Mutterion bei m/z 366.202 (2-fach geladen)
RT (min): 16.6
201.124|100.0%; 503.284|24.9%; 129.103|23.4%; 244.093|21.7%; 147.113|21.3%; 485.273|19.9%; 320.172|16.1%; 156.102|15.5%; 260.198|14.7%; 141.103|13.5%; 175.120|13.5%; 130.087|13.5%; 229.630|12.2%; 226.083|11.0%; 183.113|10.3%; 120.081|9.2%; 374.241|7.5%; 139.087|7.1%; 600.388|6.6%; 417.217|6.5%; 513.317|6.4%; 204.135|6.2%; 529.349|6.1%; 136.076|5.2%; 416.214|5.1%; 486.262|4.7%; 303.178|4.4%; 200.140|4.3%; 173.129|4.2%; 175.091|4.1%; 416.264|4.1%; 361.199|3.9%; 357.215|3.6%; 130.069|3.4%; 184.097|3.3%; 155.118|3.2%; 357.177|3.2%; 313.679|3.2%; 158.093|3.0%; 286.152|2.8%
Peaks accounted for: y1 147.113, y2 204.135, y4 374.241, y5 503.284, y1-H2O 129.103, y1-NH3 130.087, y4-NH3 357.215, y5-H2O 485.273, y5-NH3 486.262, a2 201.124, int. EGIG 357.177
Possible peptides:
1. DLEGIGK | 95%
Modifications: none
Molecular formula: C31H54N8O12
Share of listed intensity explained: 50%
Backbone bonds with an ion: 4 of 6
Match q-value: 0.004
From protein: Dystonin (DST, Q03001)
Measured neutral mass: 730.389 Da
Order taken from the database: D1-L2, G4-I5

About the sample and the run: The origin of the sample is Homo sapiens. Peptides were produced with trypsin as the protease. Recorded with HCD fragmentation (instrument: LTQ Orbitrap Elite).